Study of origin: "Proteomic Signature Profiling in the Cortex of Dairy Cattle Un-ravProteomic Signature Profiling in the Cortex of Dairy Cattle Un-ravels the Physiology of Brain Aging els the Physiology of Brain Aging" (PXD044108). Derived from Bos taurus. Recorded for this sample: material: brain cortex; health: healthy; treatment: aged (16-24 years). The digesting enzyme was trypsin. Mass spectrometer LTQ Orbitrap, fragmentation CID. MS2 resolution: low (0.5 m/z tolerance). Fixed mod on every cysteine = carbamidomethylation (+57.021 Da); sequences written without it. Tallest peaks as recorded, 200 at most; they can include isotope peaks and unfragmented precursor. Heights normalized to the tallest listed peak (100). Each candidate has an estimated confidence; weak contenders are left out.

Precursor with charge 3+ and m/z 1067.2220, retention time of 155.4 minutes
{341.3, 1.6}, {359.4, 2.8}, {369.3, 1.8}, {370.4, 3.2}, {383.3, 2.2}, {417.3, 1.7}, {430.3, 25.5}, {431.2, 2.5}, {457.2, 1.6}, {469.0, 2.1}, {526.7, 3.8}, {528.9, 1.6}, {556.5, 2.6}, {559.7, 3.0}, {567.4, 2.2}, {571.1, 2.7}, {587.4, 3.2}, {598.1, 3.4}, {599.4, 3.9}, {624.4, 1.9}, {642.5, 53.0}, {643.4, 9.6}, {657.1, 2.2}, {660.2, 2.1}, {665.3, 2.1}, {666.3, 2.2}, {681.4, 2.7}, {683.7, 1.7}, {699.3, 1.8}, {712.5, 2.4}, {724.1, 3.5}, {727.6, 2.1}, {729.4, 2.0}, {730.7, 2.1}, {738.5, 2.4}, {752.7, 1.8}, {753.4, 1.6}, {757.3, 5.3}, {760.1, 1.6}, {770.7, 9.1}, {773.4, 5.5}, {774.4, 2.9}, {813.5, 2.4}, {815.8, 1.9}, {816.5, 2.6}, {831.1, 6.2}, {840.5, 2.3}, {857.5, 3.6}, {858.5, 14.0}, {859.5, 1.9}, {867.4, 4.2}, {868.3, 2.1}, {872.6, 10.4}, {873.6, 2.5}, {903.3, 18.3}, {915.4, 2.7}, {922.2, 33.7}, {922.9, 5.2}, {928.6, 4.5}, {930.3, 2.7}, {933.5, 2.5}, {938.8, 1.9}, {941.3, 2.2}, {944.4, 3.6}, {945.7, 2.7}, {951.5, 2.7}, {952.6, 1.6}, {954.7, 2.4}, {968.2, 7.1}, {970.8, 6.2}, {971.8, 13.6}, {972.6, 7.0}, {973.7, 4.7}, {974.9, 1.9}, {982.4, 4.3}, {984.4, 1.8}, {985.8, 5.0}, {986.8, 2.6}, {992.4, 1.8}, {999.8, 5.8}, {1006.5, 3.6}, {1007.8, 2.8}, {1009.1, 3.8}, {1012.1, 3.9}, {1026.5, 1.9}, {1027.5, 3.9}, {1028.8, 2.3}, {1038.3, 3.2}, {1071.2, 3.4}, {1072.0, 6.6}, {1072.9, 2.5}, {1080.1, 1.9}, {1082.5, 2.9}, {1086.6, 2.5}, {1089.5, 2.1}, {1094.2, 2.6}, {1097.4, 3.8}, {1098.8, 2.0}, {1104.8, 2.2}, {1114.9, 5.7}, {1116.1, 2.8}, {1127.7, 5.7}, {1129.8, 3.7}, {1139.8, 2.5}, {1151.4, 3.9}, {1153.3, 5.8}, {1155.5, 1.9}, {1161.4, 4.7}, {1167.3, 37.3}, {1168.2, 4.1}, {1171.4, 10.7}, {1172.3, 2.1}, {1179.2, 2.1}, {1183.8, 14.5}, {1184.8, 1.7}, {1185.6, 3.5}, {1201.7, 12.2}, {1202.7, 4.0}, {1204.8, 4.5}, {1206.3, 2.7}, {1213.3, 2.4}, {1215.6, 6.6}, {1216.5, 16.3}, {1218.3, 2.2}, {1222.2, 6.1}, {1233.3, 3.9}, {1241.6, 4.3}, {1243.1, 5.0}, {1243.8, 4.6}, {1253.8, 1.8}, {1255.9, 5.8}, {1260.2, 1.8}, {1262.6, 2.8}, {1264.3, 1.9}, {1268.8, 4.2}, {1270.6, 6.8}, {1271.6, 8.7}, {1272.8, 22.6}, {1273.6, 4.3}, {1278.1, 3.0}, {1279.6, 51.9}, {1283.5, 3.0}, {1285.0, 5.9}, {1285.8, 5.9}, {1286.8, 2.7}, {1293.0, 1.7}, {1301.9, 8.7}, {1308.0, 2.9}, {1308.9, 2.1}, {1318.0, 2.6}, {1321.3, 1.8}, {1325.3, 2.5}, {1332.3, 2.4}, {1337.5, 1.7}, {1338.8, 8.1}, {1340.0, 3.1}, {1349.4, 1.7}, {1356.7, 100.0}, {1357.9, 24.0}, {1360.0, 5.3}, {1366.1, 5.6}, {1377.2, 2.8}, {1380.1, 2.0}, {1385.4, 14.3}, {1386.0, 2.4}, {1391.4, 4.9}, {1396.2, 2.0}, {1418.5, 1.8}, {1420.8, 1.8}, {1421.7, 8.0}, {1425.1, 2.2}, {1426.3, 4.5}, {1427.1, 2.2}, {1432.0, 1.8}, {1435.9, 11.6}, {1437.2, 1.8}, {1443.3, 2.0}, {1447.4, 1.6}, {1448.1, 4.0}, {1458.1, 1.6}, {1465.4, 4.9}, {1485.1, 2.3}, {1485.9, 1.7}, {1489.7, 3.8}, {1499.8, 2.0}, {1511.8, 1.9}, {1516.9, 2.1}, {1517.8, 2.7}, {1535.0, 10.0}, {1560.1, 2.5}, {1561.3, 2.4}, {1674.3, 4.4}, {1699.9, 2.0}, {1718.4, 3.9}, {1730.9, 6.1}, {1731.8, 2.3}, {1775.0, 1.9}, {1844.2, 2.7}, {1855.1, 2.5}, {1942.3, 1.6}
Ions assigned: no ion series assigned
Candidate: unidentified